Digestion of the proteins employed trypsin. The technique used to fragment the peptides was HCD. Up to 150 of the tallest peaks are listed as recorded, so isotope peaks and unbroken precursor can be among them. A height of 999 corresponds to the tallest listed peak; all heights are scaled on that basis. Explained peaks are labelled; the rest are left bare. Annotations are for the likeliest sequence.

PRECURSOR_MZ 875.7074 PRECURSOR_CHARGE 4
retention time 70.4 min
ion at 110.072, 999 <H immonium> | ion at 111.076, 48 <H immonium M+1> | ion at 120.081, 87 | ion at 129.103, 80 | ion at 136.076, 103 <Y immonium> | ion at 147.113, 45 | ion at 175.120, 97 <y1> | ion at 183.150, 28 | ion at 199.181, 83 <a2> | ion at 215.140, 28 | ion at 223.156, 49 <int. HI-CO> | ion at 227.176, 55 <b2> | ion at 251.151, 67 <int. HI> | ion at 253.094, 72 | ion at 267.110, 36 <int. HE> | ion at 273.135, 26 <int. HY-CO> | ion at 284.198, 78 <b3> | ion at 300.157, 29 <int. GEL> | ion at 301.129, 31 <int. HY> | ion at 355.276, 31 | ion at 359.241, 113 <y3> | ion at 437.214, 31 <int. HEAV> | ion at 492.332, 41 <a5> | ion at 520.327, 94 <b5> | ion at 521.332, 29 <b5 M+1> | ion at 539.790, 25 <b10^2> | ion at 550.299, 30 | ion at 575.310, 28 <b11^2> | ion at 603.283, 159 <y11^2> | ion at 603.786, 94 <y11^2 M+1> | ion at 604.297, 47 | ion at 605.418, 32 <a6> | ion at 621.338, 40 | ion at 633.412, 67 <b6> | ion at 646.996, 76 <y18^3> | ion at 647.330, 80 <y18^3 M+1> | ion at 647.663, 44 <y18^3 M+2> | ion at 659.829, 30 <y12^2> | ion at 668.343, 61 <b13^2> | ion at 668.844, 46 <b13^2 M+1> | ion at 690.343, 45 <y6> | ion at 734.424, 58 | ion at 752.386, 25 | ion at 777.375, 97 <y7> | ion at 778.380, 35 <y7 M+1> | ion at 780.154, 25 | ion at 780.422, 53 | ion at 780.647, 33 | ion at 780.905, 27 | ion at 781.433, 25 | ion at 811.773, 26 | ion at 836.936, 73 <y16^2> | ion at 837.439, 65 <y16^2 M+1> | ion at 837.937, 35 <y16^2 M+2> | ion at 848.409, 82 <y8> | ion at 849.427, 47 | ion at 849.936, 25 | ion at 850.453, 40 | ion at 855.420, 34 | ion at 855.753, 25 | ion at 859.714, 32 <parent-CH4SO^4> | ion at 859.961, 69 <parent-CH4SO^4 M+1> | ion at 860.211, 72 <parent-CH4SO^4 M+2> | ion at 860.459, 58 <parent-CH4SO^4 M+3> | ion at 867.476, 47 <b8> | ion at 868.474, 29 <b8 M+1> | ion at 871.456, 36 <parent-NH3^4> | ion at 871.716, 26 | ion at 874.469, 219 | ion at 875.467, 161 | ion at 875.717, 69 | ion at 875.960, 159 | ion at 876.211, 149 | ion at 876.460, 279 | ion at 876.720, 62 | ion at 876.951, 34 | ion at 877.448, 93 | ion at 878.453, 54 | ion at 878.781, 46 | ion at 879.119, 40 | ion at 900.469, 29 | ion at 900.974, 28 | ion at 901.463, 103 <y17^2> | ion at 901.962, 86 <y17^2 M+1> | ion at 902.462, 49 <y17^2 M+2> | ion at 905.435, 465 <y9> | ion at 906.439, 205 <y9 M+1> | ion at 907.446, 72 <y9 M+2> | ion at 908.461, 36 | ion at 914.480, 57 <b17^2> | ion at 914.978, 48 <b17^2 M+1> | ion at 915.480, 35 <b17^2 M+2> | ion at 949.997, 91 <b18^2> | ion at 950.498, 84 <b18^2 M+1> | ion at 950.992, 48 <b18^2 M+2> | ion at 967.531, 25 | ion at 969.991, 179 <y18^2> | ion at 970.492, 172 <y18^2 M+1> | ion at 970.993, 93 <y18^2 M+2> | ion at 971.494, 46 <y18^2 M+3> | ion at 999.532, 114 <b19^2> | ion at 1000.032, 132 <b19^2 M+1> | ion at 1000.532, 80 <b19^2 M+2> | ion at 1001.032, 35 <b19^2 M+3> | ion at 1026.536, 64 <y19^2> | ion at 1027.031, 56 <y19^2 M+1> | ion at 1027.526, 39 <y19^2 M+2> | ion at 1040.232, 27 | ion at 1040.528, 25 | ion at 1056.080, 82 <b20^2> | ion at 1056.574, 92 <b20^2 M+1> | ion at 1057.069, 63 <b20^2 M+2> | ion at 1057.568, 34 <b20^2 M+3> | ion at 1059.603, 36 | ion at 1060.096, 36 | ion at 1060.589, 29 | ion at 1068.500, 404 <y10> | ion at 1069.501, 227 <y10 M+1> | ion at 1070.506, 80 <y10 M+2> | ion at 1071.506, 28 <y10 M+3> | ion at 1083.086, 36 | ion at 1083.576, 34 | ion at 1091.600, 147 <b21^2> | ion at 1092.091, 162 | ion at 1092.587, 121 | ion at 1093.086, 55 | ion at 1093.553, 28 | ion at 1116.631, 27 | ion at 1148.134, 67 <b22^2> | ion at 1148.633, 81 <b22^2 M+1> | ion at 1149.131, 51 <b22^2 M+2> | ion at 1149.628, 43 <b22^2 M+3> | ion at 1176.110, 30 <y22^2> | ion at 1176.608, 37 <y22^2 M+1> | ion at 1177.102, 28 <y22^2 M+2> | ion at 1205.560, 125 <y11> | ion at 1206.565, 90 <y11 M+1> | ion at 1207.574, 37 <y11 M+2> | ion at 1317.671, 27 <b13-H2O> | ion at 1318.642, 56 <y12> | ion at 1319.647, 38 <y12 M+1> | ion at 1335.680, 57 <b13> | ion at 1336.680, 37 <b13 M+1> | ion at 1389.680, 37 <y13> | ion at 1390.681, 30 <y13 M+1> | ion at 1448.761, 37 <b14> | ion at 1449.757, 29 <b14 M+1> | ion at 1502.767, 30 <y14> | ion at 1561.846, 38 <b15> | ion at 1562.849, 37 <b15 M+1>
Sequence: ILGVHIM[Oxidation]SPNAGELIHEAVLALHYGASSEDIAR [99%]
Molecular formula: C154H247N43O48S
Calculated mass: 3498.7929 Da
Precursor error: +2.2 ppm
Cleavages seen: 24 of 32
Residues the ladder does not order: V4-H5, M7-S8, P9-N10, G12-E13, S28-D30, I31-A32